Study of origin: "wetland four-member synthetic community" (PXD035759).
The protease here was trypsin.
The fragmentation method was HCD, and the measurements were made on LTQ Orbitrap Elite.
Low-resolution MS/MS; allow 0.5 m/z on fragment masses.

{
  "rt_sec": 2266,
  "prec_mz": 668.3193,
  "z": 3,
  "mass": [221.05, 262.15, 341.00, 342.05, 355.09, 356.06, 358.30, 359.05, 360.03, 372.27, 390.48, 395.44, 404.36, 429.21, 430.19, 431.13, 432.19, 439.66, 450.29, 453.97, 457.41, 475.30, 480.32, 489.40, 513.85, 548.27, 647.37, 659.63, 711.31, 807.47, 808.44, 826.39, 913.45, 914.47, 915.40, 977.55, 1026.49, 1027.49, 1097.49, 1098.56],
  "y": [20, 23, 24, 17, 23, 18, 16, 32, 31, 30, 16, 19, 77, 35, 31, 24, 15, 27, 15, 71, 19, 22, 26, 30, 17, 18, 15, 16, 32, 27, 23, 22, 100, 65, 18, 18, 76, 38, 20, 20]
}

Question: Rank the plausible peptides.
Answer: YGKTPLM(ox)VAISDYNGDDK (firm, 99%)

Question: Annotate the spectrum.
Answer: 221.05 [b2+], 262.15 [y2+], 404.36 [b7++], 450.29 [b4+], 453.97 [b8++], 457.41 [y8++], 480.32 [b9-H2O++], 489.40 [b9++], 513.85 [y9++], 548.27 [y5+], 711.31 [y6+], 807.47 [b7+], 826.39 [y7+], 913.45 [y8+], 914.47 [y8+ isotope], 977.55 [b9+], 1026.49 [y9+], 1027.49 [y9+ isotope], 1097.49 [y10+]

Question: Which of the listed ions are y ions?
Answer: y2, y5, y6, y7, y8, y9 and y10.

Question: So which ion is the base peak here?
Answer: mz=913.45; ion=y8+; description=the last 8 residues (SDYNGDDK), charge 1+

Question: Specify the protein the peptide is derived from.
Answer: Ankyrin (Ccel_1493, B8I220, Ruminiclostridium cellulolyticum), residues 73 to 90.